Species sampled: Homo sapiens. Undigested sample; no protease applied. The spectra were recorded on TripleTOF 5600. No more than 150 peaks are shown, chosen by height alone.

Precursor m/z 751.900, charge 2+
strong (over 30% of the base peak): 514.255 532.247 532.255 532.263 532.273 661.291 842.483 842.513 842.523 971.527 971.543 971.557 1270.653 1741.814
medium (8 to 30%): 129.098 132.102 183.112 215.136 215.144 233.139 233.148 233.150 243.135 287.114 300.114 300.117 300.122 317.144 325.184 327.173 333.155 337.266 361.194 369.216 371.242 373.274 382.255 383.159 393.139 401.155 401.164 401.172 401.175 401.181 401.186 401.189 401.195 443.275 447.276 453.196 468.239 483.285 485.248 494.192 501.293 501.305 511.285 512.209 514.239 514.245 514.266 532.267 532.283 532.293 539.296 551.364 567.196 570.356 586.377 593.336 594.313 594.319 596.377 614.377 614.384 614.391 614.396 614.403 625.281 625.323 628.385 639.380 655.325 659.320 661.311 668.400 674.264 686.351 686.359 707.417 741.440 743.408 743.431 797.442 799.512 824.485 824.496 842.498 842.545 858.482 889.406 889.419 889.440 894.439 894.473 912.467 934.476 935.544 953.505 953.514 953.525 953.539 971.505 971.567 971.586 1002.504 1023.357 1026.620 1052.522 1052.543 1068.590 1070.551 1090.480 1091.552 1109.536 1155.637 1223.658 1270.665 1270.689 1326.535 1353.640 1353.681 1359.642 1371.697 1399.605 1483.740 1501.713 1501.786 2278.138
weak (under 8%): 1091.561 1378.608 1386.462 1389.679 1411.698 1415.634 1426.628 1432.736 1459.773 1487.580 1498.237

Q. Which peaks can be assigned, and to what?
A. 132.102 y1, 215.136 y2-H2O, 233.150 y2, 300.122 int. PSD, 401.164 int. PSDT, 483.285 b5-H2O, 501.305 b5, 514.255 y5-H2O, 532.263 y5, 596.377 b6-H2O, 614.384 b6, 661.311 y6, 686.351 b13²⁺, 743.431 b7, 824.485 b8-H2O, 842.498 b8, 889.419 y8, 953.525 b9-H2O, 971.543 b9, 1002.504 y9, 1068.590 b10, 1155.637 b11, 1270.653 b12, 1353.681 b13-H2O, 1371.697 b13

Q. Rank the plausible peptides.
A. GKTITLEVEPSDTI
Conf.: confident, 99%

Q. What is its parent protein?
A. Ubiquitin-ribosomal protein eL40 fusion protein (UBA52, P62987), residues 10 to 23; the same sequence is also encoded elsewhere (other genes: 3).